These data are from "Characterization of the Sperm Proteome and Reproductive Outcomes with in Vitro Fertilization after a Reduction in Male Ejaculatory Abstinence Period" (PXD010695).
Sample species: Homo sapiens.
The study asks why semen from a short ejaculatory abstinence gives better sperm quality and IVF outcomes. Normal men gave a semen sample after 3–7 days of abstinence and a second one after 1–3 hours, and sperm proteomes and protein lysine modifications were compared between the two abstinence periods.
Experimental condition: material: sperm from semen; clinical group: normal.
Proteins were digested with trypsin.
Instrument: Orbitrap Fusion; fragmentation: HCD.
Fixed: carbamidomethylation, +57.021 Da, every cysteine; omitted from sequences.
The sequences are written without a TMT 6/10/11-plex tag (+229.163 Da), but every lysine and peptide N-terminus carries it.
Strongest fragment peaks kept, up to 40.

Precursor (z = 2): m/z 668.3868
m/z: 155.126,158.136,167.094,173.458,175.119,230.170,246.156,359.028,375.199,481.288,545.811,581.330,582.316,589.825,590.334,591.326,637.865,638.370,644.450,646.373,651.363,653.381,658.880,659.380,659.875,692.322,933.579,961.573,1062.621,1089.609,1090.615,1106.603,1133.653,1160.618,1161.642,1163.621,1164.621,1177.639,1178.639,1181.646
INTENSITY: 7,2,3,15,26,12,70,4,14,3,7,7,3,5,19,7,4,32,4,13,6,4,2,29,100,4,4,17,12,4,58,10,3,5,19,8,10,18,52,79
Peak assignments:
175.119	y1
230.170	cleaved tag
246.156	y2
375.199	y3
481.288	b5++
545.811	b6++
581.330	b7++
644.450	b2
659.380	prec-H2O++
659.875	prec-NH3++
692.322	y6
933.579	a5
961.573	b5
1062.621	a6
1090.615	b6
1133.653	a7
1161.642	b7
First choice: GKSTEEAR
Conf.: good, 95%
Modifications: only the fixed ones
Elemental formula: C50[13C]8H100N14[15N]2O19
Monoisotopic mass: 1334.7560 Da
Matched intensity: 56%
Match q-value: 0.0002
Source protein: Glucose-6-phosphate isomerase (GPI, P06744)
Neutral mass: 1334.759 Da